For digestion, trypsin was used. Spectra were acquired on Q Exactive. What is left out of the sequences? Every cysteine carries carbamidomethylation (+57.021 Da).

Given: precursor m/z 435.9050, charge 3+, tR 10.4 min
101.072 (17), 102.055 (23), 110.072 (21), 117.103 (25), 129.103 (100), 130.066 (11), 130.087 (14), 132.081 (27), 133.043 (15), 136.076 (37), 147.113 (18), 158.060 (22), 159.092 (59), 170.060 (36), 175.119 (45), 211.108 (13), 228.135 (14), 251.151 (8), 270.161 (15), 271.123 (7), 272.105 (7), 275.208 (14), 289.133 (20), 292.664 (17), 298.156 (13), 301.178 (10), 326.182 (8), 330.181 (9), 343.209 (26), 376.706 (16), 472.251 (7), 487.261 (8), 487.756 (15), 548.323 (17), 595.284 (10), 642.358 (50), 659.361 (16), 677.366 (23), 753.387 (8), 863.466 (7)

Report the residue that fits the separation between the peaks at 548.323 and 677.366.
Taking the difference yields 129.043, in agreement with glutamate (E), residue mass 129.043.

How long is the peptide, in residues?
10 residues in total.

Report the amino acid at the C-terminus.
K = lysine.

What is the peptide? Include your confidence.
WKQSVELCKK
ID confidence: 0.99

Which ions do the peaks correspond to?
- immonium Q, 101.072
- immonium E, 102.055
- y1-H2O, 129.103
- y1-NH3, 130.087
- immonium C(cam), 133.043
- y1, 147.113
- immonium W, 159.092
- y2, 275.208
- b2-NH3, 298.156
- y5-H2O^2, 330.181
- y8-H2O^2, 487.261
- y8-NH3^2, 487.756
- y4, 548.323
- y5-H2O, 659.361
- y5, 677.366
- y7, 863.466

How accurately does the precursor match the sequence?
By calculation the m/z is 435.9043, which means an error of +1.6 ppm.